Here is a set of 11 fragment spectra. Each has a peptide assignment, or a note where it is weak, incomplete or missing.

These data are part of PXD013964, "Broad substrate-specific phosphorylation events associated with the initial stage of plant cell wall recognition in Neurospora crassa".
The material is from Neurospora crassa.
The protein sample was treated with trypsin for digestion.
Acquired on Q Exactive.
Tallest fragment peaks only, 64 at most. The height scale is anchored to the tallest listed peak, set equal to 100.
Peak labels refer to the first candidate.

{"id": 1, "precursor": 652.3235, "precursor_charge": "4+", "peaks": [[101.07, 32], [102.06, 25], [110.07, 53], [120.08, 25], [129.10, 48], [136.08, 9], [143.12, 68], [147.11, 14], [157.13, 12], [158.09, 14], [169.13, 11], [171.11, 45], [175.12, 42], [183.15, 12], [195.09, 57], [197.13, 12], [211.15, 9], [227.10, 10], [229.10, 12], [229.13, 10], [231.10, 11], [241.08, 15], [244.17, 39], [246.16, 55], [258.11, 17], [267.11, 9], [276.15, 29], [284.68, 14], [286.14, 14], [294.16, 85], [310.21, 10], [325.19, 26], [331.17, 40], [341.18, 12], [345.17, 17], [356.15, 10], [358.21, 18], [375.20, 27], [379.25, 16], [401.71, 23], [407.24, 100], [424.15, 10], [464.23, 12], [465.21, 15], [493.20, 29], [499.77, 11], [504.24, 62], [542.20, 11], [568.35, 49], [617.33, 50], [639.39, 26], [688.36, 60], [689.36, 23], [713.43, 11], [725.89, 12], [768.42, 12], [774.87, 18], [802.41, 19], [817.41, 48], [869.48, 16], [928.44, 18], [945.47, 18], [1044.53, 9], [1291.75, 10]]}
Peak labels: b4 = 407.24, b3 = 294.16, y4 = 504.24, y6 = 688.36, b2 = 195.09, y2 = 246.16, imm(H) = 110.07, y5 = 617.33, y7 = 817.41, y1 = 175.12, imm(Q) = 101.07, b3-H2O = 276.15, y3 = 375.20, imm(E) = 102.06, y8 = 945.47, b14^2 = 774.87, y8-NH3 = 928.44, internal QE = 258.11, a4 = 379.25, y1-NH3 = 158.09, y8-H2O^2 = 464.23, b14-H3PO4^2 = 725.89, internal IP-CO = 183.15, internal PM = 229.10, internal PE = 227.10, internal VIP = 310.21, y2-NH3 = 229.13, internal IP = 211.15
Leading candidate: HGVIPEKPPS[Phospho]PTPMIQEAIEEAR, probability 70% / HGVIPEKPPSPT[Phospho]PMIQEAIEEAR, probability 30%
Localization is not certain.

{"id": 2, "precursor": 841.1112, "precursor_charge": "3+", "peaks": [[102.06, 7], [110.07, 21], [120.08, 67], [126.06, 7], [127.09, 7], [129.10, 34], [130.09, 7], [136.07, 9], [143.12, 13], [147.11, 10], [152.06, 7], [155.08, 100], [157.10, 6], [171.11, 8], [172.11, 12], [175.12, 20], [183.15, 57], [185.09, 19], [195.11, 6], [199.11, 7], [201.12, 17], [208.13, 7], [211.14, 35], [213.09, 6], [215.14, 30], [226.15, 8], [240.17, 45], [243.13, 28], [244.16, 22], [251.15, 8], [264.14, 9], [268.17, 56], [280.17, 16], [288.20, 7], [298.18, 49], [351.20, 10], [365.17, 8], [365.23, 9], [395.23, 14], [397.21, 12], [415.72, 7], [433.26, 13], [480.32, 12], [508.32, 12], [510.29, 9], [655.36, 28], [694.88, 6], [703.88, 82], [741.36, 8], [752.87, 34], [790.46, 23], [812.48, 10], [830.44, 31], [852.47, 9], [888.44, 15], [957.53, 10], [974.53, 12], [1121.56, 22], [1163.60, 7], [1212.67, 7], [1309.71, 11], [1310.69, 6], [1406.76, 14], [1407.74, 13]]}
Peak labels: y14-H3PO4^2 = 703.88, internal PGI = 268.17, internal PIS = 298.18, y1-H2O = 129.10, y14^2 = 752.87, a2 = 215.14, b2 = 243.13, y13-H3PO4^2 = 655.36, y2 = 244.16, imm(H) = 110.07, internal PIS-H2O = 280.17, y14-H3PO4 = 1406.76, internal PISP = 395.23, internal PISPL = 508.32, b4 = 397.21, y13-H3PO4 = 1309.71, y1 = 147.11, y19-H3PO4^2 = 957.53, b5 = 510.29, y17-H3PO4^2 = 852.47, y2-H2O = 226.15, y1-NH3 = 130.09, imm(E) = 102.06, y3-H3PO4^2 = 157.10
Leading candidate: LEPGIPISPLPPPVHSHASALS[Phospho]PK, probability 40% / LEPGIPISPLPPPVHS[Phospho]HASALSPK, probability 35% / LEPGIPISPLPPPVHSHAS[Phospho]ALSPK, probability 15%
Localization is not certain.

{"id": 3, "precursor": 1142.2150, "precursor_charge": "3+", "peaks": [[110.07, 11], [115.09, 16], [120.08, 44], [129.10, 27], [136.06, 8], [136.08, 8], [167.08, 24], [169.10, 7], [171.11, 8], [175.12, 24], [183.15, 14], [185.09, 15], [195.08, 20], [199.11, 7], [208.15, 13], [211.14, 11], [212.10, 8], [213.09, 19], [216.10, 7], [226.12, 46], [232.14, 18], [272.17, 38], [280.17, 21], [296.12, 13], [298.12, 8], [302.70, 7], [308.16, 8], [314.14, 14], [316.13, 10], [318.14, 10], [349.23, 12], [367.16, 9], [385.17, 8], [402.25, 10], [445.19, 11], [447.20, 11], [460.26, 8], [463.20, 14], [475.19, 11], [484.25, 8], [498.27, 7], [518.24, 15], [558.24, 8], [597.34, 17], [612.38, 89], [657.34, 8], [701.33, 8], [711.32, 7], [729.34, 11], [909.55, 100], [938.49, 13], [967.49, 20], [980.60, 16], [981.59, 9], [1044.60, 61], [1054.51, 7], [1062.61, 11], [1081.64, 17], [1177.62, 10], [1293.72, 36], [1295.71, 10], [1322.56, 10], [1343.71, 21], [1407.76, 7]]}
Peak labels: imm(F) = 120.08, y2 = 272.17, y1 = 175.12, y13-H3PO4 = 1343.71, y9 = 967.49, y5 = 597.34, b13^2 = 729.34, b3-H3PO4 = 318.14, y11 = 1177.62, y9^2 = 484.25, y4 = 498.27
Leading candidate: S[Phospho]TFTDDAVVEALKSPTKIPS[Phospho]PLPASDVPEPR, probability 35% / STFTDDAVVEALKS[Phospho]PTKIPS[Phospho]PLPASDVPEPR, probability 25% / STFT[Phospho]DDAVVEALKSPTKIPS[Phospho]PLPASDVPEPR, probability 10% / ST[Phospho]FTDDAVVEALKSPTKIPS[Phospho]PLPASDVPEPR, probability 5%
Localization is not certain.

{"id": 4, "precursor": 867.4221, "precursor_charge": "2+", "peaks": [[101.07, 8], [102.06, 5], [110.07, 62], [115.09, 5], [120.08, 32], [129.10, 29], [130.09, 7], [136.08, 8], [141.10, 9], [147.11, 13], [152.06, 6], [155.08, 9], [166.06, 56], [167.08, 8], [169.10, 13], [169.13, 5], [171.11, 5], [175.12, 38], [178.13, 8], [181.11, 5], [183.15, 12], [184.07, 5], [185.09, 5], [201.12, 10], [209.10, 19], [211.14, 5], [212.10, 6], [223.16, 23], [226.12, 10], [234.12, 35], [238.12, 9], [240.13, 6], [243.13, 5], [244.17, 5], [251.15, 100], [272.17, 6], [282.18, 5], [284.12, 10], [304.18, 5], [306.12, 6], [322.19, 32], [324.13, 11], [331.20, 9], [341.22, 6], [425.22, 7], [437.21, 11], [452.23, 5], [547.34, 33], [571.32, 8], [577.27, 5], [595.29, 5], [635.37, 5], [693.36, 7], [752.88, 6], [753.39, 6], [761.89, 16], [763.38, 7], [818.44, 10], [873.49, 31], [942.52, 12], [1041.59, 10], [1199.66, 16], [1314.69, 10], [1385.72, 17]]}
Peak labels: b2 = 251.15, imm(H) = 110.07, y1 = 175.12, y4 = 547.34, imm(F) = 120.08, b3 = 322.19, y7 = 873.49, a2 = 223.16, internal HA = 209.10, y13-H3PO4 = 1385.72, y14-H3PO4^2 = 761.89, y11-H3PO4 = 1199.66, y8-H3PO4 = 942.52, b4 = 437.21, internal HAD = 324.13, y12-H3PO4 = 1314.69, y9-H3PO4 = 1041.59, internal TV = 201.12, internal QP = 226.12, p-H3PO4^2 = 818.44, imm(Q) = 101.07, b8-H3PO4 = 763.38, y13-H3PO4^2 = 693.36, b6-H2O = 577.27, b3-H2O = 304.18, b6 = 595.29
Leading candidate: IHADGTVS[Phospho]PTQPFKR, probability 99%
Formula: C73H117N22O25P
Share of listed intensity explained: 60%

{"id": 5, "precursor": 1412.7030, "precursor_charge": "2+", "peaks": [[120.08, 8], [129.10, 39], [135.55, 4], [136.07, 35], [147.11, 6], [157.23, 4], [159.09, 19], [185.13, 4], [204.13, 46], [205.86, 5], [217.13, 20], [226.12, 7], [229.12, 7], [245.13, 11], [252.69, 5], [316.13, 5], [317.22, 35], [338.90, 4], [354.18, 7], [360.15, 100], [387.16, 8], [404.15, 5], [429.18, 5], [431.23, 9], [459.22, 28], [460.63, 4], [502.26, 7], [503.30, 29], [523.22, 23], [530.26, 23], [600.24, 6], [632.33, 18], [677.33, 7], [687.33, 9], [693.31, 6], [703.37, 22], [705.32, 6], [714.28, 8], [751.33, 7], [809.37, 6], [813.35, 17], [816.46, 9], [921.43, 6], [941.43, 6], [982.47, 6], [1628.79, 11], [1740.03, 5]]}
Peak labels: internal PFD = 360.15, y2 = 204.13, y1-H2O = 129.10, y3 = 317.22, imm(Y) = 136.07, y4 = 503.30, internal PFDV = 459.22, internal PFDVA = 530.26, internal DYPF = 523.22, y6 = 703.37, imm(W) = 159.09, y5 = 632.33, y14 = 1628.79, y7 = 816.46, internal PQQMDN = 714.28, internal AEW = 387.16, imm(F) = 120.08, b2 = 229.12, internal PQQ = 354.18, b6 = 751.33, internal PFDVAF = 677.33, internal PQQMD = 600.24, b8 = 921.43, y1 = 147.11
Leading candidate: LDYPFDVAFKPQQMDNVLAEWLGK, probability 90%
Formula: C132H194N30O37S
Share of listed intensity explained: 76%

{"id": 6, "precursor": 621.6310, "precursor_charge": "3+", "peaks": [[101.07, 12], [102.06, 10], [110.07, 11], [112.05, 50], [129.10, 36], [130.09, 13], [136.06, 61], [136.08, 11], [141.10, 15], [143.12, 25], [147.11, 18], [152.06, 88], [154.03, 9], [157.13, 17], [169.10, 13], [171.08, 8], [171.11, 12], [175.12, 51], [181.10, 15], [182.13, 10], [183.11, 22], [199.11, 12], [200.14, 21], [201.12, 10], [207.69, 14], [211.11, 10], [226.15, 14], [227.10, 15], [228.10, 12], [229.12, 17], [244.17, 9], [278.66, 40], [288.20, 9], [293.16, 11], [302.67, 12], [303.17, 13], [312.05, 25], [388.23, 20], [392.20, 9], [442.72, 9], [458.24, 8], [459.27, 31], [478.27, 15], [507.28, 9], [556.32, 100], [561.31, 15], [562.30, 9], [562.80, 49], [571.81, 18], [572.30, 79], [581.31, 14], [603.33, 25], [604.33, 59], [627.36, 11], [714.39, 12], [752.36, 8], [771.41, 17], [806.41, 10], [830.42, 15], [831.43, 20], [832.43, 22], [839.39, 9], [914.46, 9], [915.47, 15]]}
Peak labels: y6 = 556.32, y1 = 175.12, y6^2 = 278.66, y5 = 459.27, a2 = 143.12, y4 = 388.23, y9 = 771.41, y8 = 714.39, b2 = 171.11, y7 = 627.36, imm(H) = 110.07, a3 = 244.17
Leading candidate: GLTTHVT[Phospho]GGSTGSAPAGGVR, probability 40% / GLTT[Phospho]HVTGGSTGSAPAGGVR, probability 15% / GLT[Phospho]THVTGGSTGSAPAGGVR, probability 15% / GLTTHVTGGS[Phospho]TGSAPAGGVR, probability 10%
Localization is not certain.

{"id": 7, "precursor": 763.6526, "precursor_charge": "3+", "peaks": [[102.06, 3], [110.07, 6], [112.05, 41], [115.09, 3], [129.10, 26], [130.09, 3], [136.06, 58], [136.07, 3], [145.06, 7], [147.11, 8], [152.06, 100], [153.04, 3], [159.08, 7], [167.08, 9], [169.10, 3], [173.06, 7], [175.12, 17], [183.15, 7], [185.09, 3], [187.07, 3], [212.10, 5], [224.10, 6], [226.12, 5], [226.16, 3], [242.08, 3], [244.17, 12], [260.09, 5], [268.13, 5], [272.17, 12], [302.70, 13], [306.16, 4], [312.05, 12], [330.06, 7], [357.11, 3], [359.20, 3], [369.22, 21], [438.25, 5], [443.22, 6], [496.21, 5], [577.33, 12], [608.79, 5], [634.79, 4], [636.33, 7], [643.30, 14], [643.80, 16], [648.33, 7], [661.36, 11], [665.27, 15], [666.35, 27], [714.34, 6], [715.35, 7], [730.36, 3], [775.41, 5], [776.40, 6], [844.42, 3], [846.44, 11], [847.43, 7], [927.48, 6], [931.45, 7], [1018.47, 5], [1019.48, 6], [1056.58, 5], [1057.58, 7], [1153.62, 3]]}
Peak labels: y1-H2O = 129.10, y11^2 = 577.33, y6 = 661.36, y8 = 846.44, y1 = 147.11, b2 = 173.06, a2 = 145.06, y10 13C = 1057.58, y10 = 1056.58, y7 = 775.41, b3 = 260.09, b3-H2O = 242.08, b4-H2O = 357.11, y11 = 1153.62, y1-NH3 = 130.09
Leading candidate: DGSDS[Phospho]PSGSVS[Phospho]PPIANGTNNKK, probability 45% / DGSDSPSGS[Phospho]VS[Phospho]PPIANGTNNKK, probability 10% / DGSDS[Phospho]PSGS[Phospho]VSPPIANGTNNKK, probability 10% / DGSDSPS[Phospho]GSVS[Phospho]PPIANGTNNKK, probability 10%
Localization is not certain.

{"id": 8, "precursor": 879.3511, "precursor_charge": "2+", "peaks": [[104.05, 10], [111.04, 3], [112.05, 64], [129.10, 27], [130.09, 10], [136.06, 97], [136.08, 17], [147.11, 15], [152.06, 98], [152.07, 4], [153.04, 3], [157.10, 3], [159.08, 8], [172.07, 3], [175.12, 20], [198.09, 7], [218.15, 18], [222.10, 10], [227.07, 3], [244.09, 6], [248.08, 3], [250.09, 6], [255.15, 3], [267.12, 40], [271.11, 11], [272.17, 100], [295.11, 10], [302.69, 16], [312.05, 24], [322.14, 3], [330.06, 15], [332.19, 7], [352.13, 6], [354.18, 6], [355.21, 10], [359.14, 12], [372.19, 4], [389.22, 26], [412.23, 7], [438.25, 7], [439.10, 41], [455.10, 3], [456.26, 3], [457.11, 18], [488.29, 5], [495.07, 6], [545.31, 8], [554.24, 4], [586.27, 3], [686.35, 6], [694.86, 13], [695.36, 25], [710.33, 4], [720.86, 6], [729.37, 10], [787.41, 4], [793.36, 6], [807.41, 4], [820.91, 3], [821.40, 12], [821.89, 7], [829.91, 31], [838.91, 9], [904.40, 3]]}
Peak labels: y2 = 272.17, a2 = 267.12, y1 = 175.12, imm(Y) = 136.08, b2 = 295.11, imm(M) = 104.05, y3-H3PO4 = 355.21, b3 = 352.13, y7-H2O = 793.36, y6 = 710.33, y4 = 554.24, y2-NH3 = 255.15, y4-H3PO4 = 456.26
Leading candidate: MYGT[Phospho]GTGAQTGVTT[Phospho]PR, probability 40% / MYGTGTGAQT[Phospho]GVTT[Phospho]PR, probability 30% / MYGTGT[Phospho]GAQTGVTT[Phospho]PR, probability 15%
Localization is not certain.

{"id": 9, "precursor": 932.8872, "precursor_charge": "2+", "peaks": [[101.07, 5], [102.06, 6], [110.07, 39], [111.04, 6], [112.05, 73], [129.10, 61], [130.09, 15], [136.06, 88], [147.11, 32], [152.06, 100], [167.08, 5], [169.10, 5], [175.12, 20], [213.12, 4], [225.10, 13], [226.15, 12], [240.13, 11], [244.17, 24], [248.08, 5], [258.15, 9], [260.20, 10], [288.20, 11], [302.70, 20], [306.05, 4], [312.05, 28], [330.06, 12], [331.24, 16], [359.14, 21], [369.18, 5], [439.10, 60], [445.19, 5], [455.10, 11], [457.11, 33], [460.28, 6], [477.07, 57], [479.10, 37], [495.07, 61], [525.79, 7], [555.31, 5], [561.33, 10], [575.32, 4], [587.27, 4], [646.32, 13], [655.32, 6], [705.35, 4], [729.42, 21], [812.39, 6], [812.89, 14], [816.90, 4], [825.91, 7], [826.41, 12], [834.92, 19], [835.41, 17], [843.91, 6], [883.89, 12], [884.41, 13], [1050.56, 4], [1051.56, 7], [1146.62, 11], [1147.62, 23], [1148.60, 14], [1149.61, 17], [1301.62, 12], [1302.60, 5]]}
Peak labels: y1-H2O = 129.10, y1 = 147.11, y7 = 729.42, y3 = 331.24, y1-NH3 = 130.09, p-H3PO4^2 = 883.89, b2-H2O = 240.13, y2 = 260.20, y5 = 561.33, b2 = 258.15, imm(E) = 102.06, y4 = 460.28, b3-H2O = 369.18
Leading candidate: KEEGAEGST[Phospho]S[Phospho]PATEALK, probability 50% / KEEGAEGS[Phospho]TS[Phospho]PATEALK, probability 25% / KEEGAEGS[Phospho]T[Phospho]SPATEALK, probability 10%
Localization is not certain.

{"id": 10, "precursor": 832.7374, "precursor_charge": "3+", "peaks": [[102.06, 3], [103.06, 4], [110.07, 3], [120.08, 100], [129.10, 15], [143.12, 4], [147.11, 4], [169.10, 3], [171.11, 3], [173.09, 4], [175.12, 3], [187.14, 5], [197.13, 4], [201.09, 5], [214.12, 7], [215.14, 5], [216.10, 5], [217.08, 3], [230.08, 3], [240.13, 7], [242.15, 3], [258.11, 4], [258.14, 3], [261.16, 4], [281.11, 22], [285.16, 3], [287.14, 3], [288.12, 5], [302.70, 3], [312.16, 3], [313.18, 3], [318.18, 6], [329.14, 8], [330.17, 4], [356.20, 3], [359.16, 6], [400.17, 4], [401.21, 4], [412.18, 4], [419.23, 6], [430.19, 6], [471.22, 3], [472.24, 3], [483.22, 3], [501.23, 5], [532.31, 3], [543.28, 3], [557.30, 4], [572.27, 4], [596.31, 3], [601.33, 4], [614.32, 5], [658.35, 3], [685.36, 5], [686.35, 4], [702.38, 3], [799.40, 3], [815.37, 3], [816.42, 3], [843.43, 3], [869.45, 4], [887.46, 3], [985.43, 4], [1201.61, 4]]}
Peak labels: y1-H2O = 129.10, internal VND = 329.14, internal AAA = 214.12, y4 = 419.23, internal TDAA = 359.16, internal NDVT = 430.19, y3 = 318.18, b8 = 685.36, a2 = 187.14, b7 = 614.32, b2 = 215.14, y1 = 147.11, y9 = 985.43, y6-H3PO4 = 601.33, y2 = 261.16, internal DAA = 258.11, b4 = 401.21, b2-H2O = 197.13, b3 = 330.17, b6 = 543.28, y9-H3PO4 = 887.46, y5-NH3^2 = 258.14, b3-H2O = 312.16, b5 = 472.24, internal TNA = 287.14, y8-H3PO4 = 816.42, y5 = 532.31, internal AAVN = 356.20, internal AAV = 242.15, internal AVN = 285.16, y7-H3PO4 = 702.38, b7-H2O = 596.31
Leading candidate: ITDAAAAAVNDVTNALANTS[Phospho]LTGNK, probability 80% / ITDAAAAAVNDVTNALANT[Phospho]SLTGNK, probability 20%
Localization is not certain.

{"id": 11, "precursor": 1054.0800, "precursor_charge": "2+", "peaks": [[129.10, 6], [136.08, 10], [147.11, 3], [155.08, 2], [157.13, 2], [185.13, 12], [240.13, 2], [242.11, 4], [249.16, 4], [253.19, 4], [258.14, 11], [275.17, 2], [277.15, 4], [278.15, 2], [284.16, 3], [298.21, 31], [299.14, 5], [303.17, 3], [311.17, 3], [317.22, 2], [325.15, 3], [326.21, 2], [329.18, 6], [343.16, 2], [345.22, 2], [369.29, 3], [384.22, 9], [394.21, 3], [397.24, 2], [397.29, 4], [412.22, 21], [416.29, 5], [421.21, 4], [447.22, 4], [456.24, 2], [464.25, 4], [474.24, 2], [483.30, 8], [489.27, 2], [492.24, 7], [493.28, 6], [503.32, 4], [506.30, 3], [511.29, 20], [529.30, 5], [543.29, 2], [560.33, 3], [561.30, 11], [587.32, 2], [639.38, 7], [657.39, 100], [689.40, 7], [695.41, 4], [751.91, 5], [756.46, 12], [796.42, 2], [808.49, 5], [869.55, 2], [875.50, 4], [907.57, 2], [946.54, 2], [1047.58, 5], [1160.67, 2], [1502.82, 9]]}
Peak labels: y5 = 561.30, imm(Y) = 136.08, y15 = 1502.82, y6 = 689.40, y1-H2O = 129.10, y15^2 = 751.91, y10 = 1047.58, a2 = 249.16, y4 = 464.25, y4-NH3 = 447.22, b4 = 421.21, b2 = 277.15, y8 = 875.50, y1 = 147.11, b6-H2O = 587.32, y5-H2O = 543.29, y9 = 946.54, y2 = 278.15, y11 = 1160.67
Leading candidate: YLSGLAPGSTITASVKPSVMK, probability 98%
Formula: C94H159N23O29S
Share of listed intensity explained: 21%